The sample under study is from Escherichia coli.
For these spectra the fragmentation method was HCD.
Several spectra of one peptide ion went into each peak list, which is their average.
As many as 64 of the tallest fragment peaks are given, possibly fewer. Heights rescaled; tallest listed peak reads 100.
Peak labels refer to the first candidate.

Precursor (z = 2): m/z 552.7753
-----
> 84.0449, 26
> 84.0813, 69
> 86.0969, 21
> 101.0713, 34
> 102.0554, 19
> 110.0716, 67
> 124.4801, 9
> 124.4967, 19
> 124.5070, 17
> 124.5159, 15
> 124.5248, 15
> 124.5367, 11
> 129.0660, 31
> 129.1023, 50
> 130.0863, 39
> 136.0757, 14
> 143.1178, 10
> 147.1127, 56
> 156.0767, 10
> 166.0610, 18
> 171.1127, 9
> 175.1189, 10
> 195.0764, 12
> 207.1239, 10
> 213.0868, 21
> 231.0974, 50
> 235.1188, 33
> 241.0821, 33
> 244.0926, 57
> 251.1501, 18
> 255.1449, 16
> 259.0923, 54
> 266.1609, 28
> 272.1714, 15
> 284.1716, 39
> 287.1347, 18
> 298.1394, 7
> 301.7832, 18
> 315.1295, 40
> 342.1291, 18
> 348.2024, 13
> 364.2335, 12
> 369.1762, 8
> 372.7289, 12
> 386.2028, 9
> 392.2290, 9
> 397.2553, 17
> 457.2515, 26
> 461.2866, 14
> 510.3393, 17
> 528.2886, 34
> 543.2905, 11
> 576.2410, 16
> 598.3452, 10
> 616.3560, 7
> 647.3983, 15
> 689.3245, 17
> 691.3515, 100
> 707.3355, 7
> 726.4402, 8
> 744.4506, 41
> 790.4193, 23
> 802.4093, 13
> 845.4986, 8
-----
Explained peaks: 84.0449 is immonium Q-NH3; 101.0713 is a2; 129.0660 is b2; 136.0757 is immonium Y; 175.1189 is y1; 244.0926 is b3; 255.1449 is y2-NH3; 272.1714 is y2; 287.1347 is a4; 315.1295 is b4; 457.2515 is y4; 528.2886 is y5; 691.3515 is y6; 790.4193 is y7
Best match: GADAVYAGQPR - 99%
Modifications: none; Theoretical neutral mass: 1103.5360 Da; Matched intensity: 29%; Cleavages seen: 8 of 10